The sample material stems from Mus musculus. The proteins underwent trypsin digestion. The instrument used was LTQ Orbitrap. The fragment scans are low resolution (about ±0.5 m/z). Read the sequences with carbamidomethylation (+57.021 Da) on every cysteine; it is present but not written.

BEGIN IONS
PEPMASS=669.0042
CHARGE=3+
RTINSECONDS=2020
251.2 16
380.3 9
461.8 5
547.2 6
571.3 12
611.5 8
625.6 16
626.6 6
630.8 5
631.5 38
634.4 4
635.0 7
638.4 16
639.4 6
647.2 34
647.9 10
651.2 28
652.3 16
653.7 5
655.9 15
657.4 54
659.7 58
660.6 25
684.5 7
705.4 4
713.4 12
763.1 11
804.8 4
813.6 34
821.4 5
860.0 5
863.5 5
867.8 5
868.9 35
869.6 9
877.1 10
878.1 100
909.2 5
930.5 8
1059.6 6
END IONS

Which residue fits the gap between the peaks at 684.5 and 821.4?
The separation is 136.9, consistent with histidine (H) at residue mass 137.1.

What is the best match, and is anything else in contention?
LHETVDATSETHIYQVR[Label:13C(6)]
Estimated probability: 99%

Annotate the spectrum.
251.2 is b2+, 380.3 is b3+, 461.8 is y7++, 571.3 is y4+, 611.5 is y10-H2O++, 631.5 is y16+++, 655.9 is y11++, 684.5 is y5+, 713.4 is y12++, 763.1 is y13++, 813.6 is y14++, 821.4 is y6+, 863.5 is b15++, 868.9 is y15-H2O++, 878.1 is y15++